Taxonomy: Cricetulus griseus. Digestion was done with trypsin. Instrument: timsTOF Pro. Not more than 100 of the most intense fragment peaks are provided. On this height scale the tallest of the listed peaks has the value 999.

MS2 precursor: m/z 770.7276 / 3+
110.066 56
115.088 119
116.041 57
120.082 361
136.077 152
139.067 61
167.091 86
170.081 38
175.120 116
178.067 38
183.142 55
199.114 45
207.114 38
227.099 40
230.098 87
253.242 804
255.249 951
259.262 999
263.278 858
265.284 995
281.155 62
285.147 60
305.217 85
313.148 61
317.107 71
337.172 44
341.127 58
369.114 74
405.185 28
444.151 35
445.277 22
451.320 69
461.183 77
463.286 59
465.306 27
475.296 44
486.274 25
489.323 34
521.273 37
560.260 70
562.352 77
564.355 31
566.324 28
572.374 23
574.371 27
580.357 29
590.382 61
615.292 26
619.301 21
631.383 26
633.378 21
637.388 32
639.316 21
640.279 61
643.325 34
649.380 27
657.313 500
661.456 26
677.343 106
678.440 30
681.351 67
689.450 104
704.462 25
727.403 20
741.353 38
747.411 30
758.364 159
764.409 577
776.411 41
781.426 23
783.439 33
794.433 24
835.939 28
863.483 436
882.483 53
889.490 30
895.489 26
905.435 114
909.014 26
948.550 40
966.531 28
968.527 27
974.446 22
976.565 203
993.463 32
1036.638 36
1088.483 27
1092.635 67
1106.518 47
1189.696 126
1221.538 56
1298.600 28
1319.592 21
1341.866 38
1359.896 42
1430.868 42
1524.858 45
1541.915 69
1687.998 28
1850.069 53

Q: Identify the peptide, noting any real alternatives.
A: [+304.2071]-ASVSDVLLDNSFTPPC[+57.0215]QR (confident, 99%)

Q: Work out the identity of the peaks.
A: b5 (764.409), y5 (657.313), b6 (863.483), F immonium (120.082), b7 (976.565), y6 (758.364), y1 (175.120), y7 (905.435), whole tag (305.217), b3 (562.352), y4 (560.260), y5-NH3 (640.279), b2 (463.286), y10 (1221.538), y9 (1106.518), y9-H2O (1088.483), b4 (649.380), b4-H2O (631.383), b2-H2O (445.277), y8-H2O (974.446)

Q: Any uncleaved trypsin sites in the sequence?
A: No site was missed.